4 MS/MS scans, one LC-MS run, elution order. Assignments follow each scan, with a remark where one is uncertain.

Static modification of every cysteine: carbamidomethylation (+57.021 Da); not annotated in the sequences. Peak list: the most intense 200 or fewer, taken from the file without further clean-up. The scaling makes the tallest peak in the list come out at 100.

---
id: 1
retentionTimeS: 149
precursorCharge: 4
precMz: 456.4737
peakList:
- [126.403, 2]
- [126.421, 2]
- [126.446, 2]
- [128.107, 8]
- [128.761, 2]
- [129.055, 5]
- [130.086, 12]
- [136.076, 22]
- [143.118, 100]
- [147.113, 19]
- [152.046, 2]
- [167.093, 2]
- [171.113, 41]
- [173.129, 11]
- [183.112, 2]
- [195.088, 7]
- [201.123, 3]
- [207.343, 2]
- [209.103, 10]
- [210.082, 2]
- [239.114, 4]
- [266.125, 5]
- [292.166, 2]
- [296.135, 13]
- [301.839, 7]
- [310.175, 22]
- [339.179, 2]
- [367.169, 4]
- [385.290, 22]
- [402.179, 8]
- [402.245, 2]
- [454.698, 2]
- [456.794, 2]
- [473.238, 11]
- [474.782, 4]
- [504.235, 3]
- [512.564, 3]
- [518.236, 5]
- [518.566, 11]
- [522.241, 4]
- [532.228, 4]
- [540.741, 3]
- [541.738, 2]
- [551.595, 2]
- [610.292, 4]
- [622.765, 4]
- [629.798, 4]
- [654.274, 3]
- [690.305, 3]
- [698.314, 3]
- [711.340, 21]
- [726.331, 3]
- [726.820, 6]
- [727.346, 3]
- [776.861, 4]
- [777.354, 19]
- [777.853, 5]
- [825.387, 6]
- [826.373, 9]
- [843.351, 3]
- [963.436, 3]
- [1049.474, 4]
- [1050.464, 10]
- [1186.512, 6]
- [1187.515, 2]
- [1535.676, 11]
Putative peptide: VAVTGHAHSHN[Deamidated]THYYK
How sure: 85%
Could also be: none of these, probability 15%
Error: +6.0 ppm; Explained intensity: 75%
Ions assigned: y1 +K at 147.113, y2 +Y at 310.175, y3 +Y at 473.238, y4 +H at 610.292, y5 +T at 711.340, y6 +N[Deamidated] at 826.373, y7 +H at 963.436, y8 +S at 1050.464, y11++ +HAH at 698.314, y12++ +G at 726.820, y13++ +T at 777.354, y13+++ at 518.566, y14+++ +V at 551.595, b2 +VA at 171.113, y1-NH3 at 130.086, y2-H2O at 292.166, y13-H2O at 1535.676, a2 at 143.118, int. GH-CO at 167.093, int. VT-CO at 173.129, int. VT-H2O at 183.112, int. GH at 195.088, int. VT at 201.123, int. HA at 209.103, int. TH at 239.114, int. GHA at 266.125, int. TGH at 296.135, int. TGHA at 367.169, int. THY at 402.179, imm. Y at 136.076, y13++ isotope at 777.853

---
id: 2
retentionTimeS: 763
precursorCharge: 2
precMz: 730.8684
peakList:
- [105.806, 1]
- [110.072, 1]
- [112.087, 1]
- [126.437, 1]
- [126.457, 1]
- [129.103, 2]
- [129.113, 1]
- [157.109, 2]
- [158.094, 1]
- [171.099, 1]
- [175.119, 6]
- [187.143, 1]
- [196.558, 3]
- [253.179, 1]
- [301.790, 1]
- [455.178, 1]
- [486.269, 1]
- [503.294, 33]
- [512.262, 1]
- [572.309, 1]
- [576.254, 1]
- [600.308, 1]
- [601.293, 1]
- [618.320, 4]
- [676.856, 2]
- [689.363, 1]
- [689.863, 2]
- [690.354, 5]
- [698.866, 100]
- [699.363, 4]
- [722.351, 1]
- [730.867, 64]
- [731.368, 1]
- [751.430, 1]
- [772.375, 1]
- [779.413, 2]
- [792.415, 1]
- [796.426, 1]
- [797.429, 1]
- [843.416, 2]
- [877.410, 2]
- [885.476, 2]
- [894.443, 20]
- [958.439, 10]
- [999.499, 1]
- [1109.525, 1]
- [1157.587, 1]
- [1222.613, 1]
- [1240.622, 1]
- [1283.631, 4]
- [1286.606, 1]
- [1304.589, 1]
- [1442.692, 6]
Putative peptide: RM[Oxidation]SANPVAN[Deamidated]GGTIR
How sure: 90%
Error: +1.4 ppm; Explained intensity: 87%
Ions assigned: y1 +R at 175.119, y5 at 503.294, y6 +N[Deamidated] at 618.320, y7 +A at 689.363, y9 +PV at 885.476, y12 +SAN at 1157.587, b5 at 576.254, b7 +PV at 772.375, b8 +A at 843.416, b9 +N[Deamidated] at 958.439, b13 at 1286.606, y1-H2O at 157.109, y1-NH3 at 158.094, y5-NH3 at 486.269, y6-H2O at 600.308, y6-NH3 at 601.293, y13-CH4SO at 1240.622, b8-CH4SO at 779.413, b9-CH4SO at 894.443, b13-CH4SO at 1222.613, a1 at 129.113, precursor-CH4SO++ at 698.866, precursor-NH3++ at 722.351, precursor++ at 730.867, imm. R-NH3 at 112.087, precursor-CH4SO++ isotope at 699.363, precursor++ isotope at 731.368

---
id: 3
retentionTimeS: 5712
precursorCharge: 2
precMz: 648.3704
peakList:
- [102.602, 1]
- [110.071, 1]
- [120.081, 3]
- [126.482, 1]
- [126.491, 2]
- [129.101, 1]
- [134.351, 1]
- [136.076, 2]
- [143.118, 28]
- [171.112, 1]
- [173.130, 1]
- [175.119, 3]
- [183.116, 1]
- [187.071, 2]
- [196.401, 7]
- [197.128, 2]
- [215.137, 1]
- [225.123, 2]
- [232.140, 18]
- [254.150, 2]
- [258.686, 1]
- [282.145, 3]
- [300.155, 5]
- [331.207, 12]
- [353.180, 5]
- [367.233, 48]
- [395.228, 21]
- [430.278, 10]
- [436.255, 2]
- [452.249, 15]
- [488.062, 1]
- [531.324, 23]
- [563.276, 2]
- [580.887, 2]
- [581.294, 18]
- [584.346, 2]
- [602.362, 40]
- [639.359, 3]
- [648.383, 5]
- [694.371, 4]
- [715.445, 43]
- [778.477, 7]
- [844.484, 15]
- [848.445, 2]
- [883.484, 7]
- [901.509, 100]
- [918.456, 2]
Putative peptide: [Glu->pyro-Glu]-EIGIGELATVVGR
How sure: 75%
Could also be: none of these, probability 25%
Ions assigned: y1 +R at 175.119, y2 +G at 232.140, y3 +V at 331.207, y4 +V at 430.278, y5 +T at 531.324, y6 +A at 602.362, y7 +L at 715.445, y8 +E at 844.484, y9 +G at 901.509, b2 +[Glu->pyro-Glu]-EI at 225.123, b3 +G at 282.145, b4 +I at 395.228, b5 +G at 452.249, b6 +E at 581.294, b7 +L at 694.371, y6-H2O at 584.346, b6-H2O at 563.276, b9-H2O at 848.445, a2 at 197.128, a3 at 254.150, a4 at 367.233, precursor-H2O++ at 639.359, int. IG-CO at 143.118, int. IG at 171.112, int. GE at 187.071, int. IGE at 300.155

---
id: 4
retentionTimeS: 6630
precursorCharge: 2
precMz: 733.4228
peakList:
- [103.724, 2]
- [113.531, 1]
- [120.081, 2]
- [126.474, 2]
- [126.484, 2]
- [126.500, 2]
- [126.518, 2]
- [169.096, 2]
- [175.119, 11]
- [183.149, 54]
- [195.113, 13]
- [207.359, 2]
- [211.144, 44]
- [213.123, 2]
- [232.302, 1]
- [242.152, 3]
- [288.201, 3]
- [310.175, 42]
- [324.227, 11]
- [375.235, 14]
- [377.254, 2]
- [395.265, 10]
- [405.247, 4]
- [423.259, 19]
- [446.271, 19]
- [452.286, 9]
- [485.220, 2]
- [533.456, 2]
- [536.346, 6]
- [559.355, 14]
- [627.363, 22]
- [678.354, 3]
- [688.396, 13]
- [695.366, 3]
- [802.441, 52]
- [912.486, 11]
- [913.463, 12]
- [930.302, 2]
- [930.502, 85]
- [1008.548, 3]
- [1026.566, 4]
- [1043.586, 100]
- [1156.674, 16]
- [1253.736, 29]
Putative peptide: [Formyl]-IAPILQNELASLR
How sure: 85%
Could also be: none of these, probability 15%
Error: +0.7 ppm; Explained intensity: 95%
Ions assigned: y1 +R at 175.119, y2 +L at 288.201, y3 +S at 375.235, y4 +A at 446.271, y5 +L at 559.355, y6 +E at 688.396, y7 +N at 802.441, y8 +Q at 930.502, y9 +L at 1043.586, y10 +I at 1156.674, y11 +P at 1253.736, y11++ at 627.363, b2 +[Formyl]-IA at 213.123, b3 +P at 310.175, b4 +I at 423.259, b5 +L at 536.346, y8-H2O at 912.486, y8-NH3 at 913.463, y9-NH3 at 1026.566, b2-H2O at 195.113, b4-H2O at 405.247, a4 at 395.265, int. AP at 169.096, int. PI-CO at 183.149, int. PI at 211.144, int. LQ at 242.152, int. PIL at 324.227, int. PILQ at 452.286, int. PILQNE at 695.366

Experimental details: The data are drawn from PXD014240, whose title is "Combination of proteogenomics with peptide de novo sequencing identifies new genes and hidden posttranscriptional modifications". Species: Sordaria macrospora. Conditions of this sample: strain: R19027 (wild type); genotype: wild type; genome: PRJNA391581; material: mycelium; time: 7 days; medium: BMM liquid medium; method: trypsin digestion, pH 8. Cleaved with trypsin.